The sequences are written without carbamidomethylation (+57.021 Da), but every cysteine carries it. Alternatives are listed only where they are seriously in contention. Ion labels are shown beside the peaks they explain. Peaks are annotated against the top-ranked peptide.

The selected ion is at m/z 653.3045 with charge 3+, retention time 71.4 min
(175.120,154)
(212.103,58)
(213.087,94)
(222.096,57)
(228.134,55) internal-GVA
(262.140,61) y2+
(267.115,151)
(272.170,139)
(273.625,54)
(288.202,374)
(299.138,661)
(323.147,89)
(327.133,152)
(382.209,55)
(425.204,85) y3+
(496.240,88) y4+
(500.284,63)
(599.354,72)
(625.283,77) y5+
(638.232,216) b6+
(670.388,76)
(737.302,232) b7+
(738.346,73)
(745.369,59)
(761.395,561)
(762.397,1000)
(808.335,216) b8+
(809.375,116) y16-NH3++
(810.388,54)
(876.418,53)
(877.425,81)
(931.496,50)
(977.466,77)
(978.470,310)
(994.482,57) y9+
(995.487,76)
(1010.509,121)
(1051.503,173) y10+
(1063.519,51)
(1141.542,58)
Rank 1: HAN[Deamidated]PCGVAVGANALEAYDK (likely, 65%); or another sequence or form (unlikely, 35%)
Precursor neutral mass: 1956.892 Da

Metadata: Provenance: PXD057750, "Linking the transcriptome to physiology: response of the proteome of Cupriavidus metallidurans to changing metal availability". The sample was obtained from Cupriavidus metallidurans CH34. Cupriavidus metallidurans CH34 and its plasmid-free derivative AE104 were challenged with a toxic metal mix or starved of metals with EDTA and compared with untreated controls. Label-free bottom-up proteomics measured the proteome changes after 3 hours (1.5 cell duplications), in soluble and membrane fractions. Conditions of this sample: medium: Tris-buffered mineral salt medium with sodium gluconate. Digestion of the proteins employed trypsin. Run on Orbitrap Exploris 480, fragmented with HCD.